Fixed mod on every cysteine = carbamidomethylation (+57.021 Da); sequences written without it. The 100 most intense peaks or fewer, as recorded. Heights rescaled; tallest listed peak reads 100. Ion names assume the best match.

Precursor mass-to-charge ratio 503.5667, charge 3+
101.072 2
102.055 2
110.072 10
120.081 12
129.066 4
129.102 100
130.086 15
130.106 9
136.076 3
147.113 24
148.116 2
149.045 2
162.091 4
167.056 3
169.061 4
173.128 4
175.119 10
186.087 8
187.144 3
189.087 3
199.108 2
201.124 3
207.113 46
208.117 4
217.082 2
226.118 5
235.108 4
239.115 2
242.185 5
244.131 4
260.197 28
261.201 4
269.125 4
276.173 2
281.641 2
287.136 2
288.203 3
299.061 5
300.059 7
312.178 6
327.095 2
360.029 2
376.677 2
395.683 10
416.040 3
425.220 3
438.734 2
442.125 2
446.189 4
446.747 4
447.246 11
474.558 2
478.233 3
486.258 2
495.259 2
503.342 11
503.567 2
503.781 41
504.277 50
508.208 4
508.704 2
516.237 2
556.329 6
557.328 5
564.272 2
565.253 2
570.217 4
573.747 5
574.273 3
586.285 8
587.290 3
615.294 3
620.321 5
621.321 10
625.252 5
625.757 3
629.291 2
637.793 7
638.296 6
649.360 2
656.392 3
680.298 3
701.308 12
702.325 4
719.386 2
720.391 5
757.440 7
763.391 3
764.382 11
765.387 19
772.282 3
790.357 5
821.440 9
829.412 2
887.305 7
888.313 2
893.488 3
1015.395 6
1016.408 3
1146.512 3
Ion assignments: 147.113 (y1 +K), 260.197 (y2 +L), 586.285 (y6), 701.308 (y7 +D), 829.412 (y8 +K), 516.237 (y10^2 +SD), 1146.512 (y11 +D), 573.747 (y11^2), 637.793 (y12^2 +K), 474.558 (y13^3 +F), 235.108 (b2 +SF), 478.233 (b4 +KD), 565.253 (b5 +S), 680.298 (b6 +D), 625.252 (b12^2), 129.102 (y1-H2O), 130.086 (y1-NH3), 242.185 (y2-H2O), 629.291 (y12-NH3^2), 702.325 (y13-H2O^2), 395.683 (b7-H2O^2), 207.113 (a2), 503.567 (p^3), 327.095 (int(DGN[Ammonia-loss]G)), 446.189 (int(KDSD)), 120.081 (immonium F), 130.106 (y1-H2O isotope), 148.116 (y1 isotope), 208.117 (a2 isotope), 261.201 (y2 isotope), 587.290 (y6 isotope), 625.757 (b12^2 isotope), 638.296 (y12^2 isotope)
Best candidate: SFKDSDKDGN[Ammonia-loss]GDLK 0.70 / none of these 0.30

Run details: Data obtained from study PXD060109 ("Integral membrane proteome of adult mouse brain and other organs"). Species sampled: Mus musculus. Conditions of this sample: genotype: wild type; material: kidney; extract: integral membrane fraction (carbonate-extracted); time: adult. Enzymatic digestion was performed using trypsin.